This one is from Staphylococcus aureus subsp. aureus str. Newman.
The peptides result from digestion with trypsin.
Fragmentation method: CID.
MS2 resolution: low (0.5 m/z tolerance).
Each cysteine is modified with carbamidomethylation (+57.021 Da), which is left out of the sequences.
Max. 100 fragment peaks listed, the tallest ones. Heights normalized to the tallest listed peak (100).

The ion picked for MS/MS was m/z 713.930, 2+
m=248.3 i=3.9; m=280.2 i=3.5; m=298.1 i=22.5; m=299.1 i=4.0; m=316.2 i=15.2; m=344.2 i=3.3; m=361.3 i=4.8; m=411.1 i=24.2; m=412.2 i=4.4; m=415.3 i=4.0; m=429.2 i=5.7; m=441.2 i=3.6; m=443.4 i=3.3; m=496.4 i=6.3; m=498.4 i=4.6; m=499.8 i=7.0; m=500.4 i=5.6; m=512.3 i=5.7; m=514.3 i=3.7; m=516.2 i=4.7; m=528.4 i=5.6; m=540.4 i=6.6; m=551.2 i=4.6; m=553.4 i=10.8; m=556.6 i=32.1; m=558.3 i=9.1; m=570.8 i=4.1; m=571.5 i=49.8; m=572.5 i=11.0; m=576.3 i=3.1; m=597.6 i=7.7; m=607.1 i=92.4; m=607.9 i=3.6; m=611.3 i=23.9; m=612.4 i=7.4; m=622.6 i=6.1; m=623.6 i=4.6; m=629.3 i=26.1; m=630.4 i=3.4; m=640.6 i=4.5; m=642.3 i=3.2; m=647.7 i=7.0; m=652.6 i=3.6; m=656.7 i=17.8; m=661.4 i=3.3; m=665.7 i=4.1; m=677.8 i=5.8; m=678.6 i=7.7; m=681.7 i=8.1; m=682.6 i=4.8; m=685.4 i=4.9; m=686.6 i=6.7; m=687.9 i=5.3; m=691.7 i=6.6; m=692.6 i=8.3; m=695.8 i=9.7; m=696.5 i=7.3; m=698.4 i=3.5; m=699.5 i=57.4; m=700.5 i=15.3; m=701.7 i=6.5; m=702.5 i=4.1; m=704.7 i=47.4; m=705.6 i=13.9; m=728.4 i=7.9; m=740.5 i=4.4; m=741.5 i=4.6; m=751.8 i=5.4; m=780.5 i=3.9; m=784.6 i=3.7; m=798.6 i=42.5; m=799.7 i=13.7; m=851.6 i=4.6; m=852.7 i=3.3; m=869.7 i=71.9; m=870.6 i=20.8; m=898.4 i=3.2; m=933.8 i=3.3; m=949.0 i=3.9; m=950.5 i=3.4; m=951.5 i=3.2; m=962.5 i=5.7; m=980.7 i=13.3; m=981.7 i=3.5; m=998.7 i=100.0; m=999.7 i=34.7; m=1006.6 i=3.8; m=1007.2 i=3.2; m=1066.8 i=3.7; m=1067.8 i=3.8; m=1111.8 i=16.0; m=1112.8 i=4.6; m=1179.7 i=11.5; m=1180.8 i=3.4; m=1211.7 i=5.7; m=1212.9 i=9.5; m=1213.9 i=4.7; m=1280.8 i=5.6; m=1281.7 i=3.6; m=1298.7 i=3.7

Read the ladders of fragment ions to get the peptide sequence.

Precursor: m/z 713.930; charge: 2+; neutral mass: 1425.845 Da.

We read the y series from the C-terminus, starting from water plus a proton (19.018):
y2 248.3: +229.3 = a gap, perhaps D + N, or K/Q + T
y3 361.3: +113.0 = L/I
y5 571.5: +210.2 = a gap, perhaps L/I + P
y6 699.5: +128.0 = K/Q
y7 798.6: +99.1 = V
y8 869.7: +71.1 = A
y9 998.7: +129.0 = E
y10 1111.8: +113.1 = L/I
y11 1212.9: +101.1 = T
Between the last y ion and the whole peptide (MH+): 214.0 = a gap, perhaps D + V, or L/I + T

b series from the N-terminal end, starting value H+ (1.007):
b(n) 316.2: +315.2 = a gap, perhaps E + W
b(n) 429.2: +113.0 = L/I
b(n) 558.3: +129.1 = E
b(n) 629.3: +71.0 = A
b(n) 728.4: +99.1 = V
b(n) 1066.8: +338.4 = an unassigned stretch
b(n) 1179.7: +112.9 = L/I
b(n) 1280.8: +101.1 = T
From the final b ion to the whole peptide (MH+ minus water): 128.0 = K/Q

The steps fix {214.0}TLEAV(K/Q){210.2}LT(K/Q), where a mass stands for residues that they leave open. Any L could be I.

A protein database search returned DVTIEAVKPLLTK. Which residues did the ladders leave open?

- DV: calculated 214.095, observed 214.0
- PL: calculated 210.137, observed 210.2
Total: 1425.844 Da calculated, 1425.845 Da from the precursor.

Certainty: almost certain, 99%
Fragment matches:
998.7: y9+
607.1: y11++
869.7: y8+
699.5: y6+
571.5: y5+
704.7: parent-H2O++
798.6: y7+
999.7: y9+ isotope
556.6: y10++
629.3: b6+
611.3: b6-H2O+
298.1: b3-H2O+
870.6: y8+ isotope
656.7: y12++
1111.8: y10+
700.5: y6+ isotope
316.2: b3+
799.7: y7+ isotope
980.7: y9-H2O+
1179.7: b11+
572.5: y5+ isotope
553.4: y5-H2O+
1212.9: y11+
558.3: b5+
728.4: b7+
612.4: b6-H2O+ isotope
540.4: b5-H2O+
429.2: b4+
1280.8: b12+
361.3: y3+
1213.9: y11+ isotope
851.6: y8-H2O+
1112.8: y10+ isotope
248.3: y2+
780.5: y7-H2O+
1066.8: b10+
1281.7: b12+ isotope
1180.8: b11+ isotope
630.4: b6+ isotope